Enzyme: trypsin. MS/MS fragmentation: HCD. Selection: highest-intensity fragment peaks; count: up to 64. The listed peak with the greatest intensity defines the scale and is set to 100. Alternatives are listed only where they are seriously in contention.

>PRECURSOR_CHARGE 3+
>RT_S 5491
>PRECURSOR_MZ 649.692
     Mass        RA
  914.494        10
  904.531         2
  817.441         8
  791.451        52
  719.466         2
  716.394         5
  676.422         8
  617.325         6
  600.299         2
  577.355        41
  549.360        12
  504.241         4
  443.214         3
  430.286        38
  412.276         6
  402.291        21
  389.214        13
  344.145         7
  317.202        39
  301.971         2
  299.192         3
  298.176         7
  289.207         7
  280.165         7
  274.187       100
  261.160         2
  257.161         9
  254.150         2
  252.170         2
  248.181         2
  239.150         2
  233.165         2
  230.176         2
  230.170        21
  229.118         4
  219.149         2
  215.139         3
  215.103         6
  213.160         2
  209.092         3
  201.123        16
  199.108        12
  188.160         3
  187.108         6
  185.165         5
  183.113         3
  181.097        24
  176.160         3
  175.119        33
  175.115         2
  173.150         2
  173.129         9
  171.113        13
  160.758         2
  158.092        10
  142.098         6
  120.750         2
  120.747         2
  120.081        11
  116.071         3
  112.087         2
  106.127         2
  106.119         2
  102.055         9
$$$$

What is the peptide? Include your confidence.
#1 [+229.1629]-SIFVDLEPTVIDDVR: 0.99

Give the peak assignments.
imm(E) (102.055) | imm(R-NH3) (112.087) | imm(F) (120.081) | y1-NH3 (158.092) | int(PT-CO) (171.113) | int(TV-CO) (173.129) | y1 (175.119) | int(PT-H2O) (181.097) | int(TV-H2O) (183.113) | int(VI-CO) (185.165) | int(VD-CO) (187.108) | int(PT) (199.108) | int(TV) (201.123) | int(VI) (213.160) | int(VD) (215.103) | int(DL) (229.118) | cleaved tag (230.170) | int(IF-CO) (233.165) | y2-NH3 (257.161) | int(IF) (261.160) | y2 (274.187) | int(PTV-H2O) (280.165) | a1 (289.207) | int(PTV) (298.176) | b1 (317.202) | int(IDD) (344.145) | y3 (389.214) | a2 (402.291) | b2-H2O (412.276) | b2 (430.286) | int(VIDD) (443.214) | y4 (504.241) | a3 (549.360) | b3 (577.355) | y5-NH3 (600.299) | y5 (617.325) | b4 (676.422) | y6 (716.394) | b5 (791.451) | y7 (817.441) | b6 (904.531) | y8 (914.494)

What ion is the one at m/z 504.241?
The ion y4 gives the peak at m/z 504.241; it corresponds to the last 4 residues (DDVR), charge 1+.

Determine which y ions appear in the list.
y1, y2, y3, y4, y5, y6, y7 and y8.